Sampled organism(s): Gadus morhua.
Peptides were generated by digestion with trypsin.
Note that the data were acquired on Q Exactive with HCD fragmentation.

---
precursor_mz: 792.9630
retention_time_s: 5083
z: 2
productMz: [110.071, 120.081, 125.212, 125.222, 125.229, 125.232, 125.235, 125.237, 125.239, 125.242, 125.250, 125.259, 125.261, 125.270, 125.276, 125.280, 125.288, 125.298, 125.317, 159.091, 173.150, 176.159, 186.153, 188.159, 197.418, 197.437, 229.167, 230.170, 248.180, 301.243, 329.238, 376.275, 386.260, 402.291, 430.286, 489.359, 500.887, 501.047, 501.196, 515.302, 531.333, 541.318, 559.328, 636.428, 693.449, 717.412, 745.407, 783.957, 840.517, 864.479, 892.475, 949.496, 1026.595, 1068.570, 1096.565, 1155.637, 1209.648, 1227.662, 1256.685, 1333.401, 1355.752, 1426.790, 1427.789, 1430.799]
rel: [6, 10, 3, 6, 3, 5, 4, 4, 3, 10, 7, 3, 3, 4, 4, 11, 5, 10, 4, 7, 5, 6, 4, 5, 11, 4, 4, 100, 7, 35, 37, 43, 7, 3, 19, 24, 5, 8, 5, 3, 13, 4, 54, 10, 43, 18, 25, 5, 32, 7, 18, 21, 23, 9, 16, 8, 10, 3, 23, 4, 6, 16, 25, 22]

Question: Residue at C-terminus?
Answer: K, that is, lysine.

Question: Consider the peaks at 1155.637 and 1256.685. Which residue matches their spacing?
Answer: gap=101.048; residue=threonine (T); residue mass=101.048

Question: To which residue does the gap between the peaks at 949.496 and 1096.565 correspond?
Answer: A difference of 147.069 is observed; it matches phenylalanine (F), residue mass 147.068.

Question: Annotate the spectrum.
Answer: 120.081 = imm F | 159.091 = imm W | 230.170 = cleaved tag | 301.243 = a1 | 329.238 = b1 | 376.275 = y1 | 402.291 = a2 | 430.286 = b2 | 489.359 = y2 | 531.333 = a3 | 541.318 = b3-H2O | 559.328 = b3 | 636.428 = y3 | 693.449 = y4 | 717.412 = a4 | 745.407 = b4 | 783.957 = precursor-H2O^2 | 840.517 = y5 | 864.479 = a5 | 892.475 = b5 | 949.496 = b6 | 1026.595 = y6 | 1068.570 = a7 | 1096.565 = b7 | 1155.637 = y7 | 1209.648 = b8 | 1256.685 = y8

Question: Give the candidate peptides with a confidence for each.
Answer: [TMT6plex]-VTEWFGFLK[TMT6plex]
Confidence: 99%

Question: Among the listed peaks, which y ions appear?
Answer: y1, y2, y3, y4, y5, y6, y7 and y8.

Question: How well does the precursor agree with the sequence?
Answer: That is an error of -0.2 ppm, since the calculated m/z is 792.9631.